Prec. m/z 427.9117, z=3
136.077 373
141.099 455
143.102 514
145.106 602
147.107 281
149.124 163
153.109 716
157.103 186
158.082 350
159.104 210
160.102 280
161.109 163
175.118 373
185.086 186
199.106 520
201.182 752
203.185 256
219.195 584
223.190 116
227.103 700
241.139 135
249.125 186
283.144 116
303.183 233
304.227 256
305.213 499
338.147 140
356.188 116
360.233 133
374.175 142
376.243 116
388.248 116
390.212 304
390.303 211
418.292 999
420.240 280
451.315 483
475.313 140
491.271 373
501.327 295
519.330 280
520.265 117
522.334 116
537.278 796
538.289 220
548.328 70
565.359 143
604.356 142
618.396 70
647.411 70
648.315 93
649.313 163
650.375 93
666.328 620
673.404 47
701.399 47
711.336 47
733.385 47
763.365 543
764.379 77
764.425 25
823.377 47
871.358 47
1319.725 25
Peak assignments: 175.12 is y1 +R | 303.18 is y2 +Q | 390.21 is y3 +S | 537.28 is y4 +F | 666.33 is y5 +E | 763.37 is y6 +P | 418.29 is b1 +[iTRAQ8plex]-L | 648.32 is y5-H2O | 501.33 is b2-H2O | 390.30 is a1 | 305.21 is cleaved tag
Proposed peptides:
* [iTRAQ8plex]-LTPEFSQR - 90%
Chemical formula: C50[13C]7H92N15[15N]O17
Calculated mass: 1280.7032 Da
Intensity explained: 29%
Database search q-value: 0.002
Protein: Glutathione S-transferase LANCL1 (LANCL1, O43813)
Protein's organism: Homo sapiens
Stretches of unproven order: none

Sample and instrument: In terms of species, the sample is from Homo sapiens. The sample: strain: Calu-3; material: cells. Digest: trypsin. MS used: TripleTOF 5600.